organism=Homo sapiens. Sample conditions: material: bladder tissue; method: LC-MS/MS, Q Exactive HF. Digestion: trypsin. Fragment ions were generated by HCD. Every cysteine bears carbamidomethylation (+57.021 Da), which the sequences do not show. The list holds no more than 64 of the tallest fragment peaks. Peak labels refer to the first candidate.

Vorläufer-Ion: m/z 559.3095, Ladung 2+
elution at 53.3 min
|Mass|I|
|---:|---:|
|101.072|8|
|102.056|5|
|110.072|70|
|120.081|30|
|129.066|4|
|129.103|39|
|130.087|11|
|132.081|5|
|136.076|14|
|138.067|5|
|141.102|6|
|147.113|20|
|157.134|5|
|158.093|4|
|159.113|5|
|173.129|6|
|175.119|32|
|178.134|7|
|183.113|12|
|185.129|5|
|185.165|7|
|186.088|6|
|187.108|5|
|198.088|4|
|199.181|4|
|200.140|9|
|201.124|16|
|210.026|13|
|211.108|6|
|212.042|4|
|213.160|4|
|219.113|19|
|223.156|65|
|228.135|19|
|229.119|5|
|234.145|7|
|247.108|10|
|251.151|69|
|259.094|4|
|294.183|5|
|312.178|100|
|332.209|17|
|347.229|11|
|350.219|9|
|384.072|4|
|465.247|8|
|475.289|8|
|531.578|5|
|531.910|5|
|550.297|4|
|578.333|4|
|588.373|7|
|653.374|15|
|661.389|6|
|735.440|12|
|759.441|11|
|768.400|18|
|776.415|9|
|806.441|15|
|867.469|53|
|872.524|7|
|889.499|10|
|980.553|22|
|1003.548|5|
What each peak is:
- y1 +R, 175.12
- y2 +H, 312.18
- y5 +LLD, 653.37
- y6 +D, 768.40
- y7 +V, 867.47
- y8 +L, 980.55
- b2 +HL, 251.15
- b3 +V, 350.22
- b4 +D, 465.25
- b5 +L, 578.33
- b7 +LD, 806.44
- y1-NH3, 158.09
- b3-H2O, 332.21
- a2, 223.16
- int(LV-CO), 185.17
- int(DL-CO), 201.12
- int(LV), 213.16
- int(DL), 229.12
- immonium H, 110.07
Candidates, best first:
* HLVDLLDHR 99%
Modifications: none; Molecular formula: C49H80N16O14; Calculated mass: 1116.6040 Da; Matched intensity: 57%; Protein: Plakophilin-4 (PKP4, Q99569); Protein's organism: Homo sapiens; Neutral mass: 1116.604 Da; Order taken from the database: L6-D7